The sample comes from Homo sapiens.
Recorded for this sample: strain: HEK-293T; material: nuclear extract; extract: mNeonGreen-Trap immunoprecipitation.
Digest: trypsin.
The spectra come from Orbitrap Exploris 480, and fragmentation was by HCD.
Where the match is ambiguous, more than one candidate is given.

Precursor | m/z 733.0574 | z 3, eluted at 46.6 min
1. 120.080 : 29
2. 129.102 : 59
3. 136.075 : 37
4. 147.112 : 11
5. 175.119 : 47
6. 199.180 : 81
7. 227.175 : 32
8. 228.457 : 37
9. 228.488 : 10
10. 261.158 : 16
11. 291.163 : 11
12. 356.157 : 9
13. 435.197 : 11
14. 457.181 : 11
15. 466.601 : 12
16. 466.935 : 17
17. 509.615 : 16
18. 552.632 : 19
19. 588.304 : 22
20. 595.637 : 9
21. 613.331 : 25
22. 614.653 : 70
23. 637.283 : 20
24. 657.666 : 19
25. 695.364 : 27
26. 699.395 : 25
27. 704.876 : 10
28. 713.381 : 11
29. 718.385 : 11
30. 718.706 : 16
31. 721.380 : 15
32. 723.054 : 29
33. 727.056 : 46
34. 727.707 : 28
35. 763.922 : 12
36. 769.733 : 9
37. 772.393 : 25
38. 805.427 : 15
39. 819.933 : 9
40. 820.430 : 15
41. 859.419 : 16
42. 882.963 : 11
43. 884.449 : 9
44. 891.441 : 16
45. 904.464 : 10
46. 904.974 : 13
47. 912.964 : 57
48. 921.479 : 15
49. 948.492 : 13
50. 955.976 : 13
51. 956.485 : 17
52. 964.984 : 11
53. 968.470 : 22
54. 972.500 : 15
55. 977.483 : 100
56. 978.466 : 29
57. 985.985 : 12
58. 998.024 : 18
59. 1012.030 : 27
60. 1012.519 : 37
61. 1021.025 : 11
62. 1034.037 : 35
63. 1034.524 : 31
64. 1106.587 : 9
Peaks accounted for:
y1	175.119
y5	588.304
y7	772.393
y8	859.419
y9	972.500
y12^2	699.395
y13^2	763.922
y16^2	921.479
y16^3	614.653
y17^2	985.985
y17^3	657.666
y18^3	695.364
b2	227.175
b8	956.485
b10^2	613.331
b12^2	713.381
b14^2	805.427
b16^2	904.464
b18^2	1012.030
y14-NH3^2	819.933
y15-NH3^2	884.449
y16-NH3^2	912.964
y17-NH3^2	977.483
y18-NH3^2	1034.037
b12-NH3^2	704.876
a2	199.180
precursor-H2O^3	727.056
y14-NH3^2 M+1	820.430
Proposed peptides:
1. LLEGEEERLRLSPSPTSQR, probability 99%
Modified residues: none
Elemental formula: C92H157N29O33
Theoretical neutral mass: 2196.1499 Da
Precursor error: +0.2 ppm
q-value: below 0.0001
Protein match: Prelamin-A/C (LMNA, P02545)
Stretches of unproven order: G4-E6, L9-R10, P13-S14, P15-T16, S17-Q18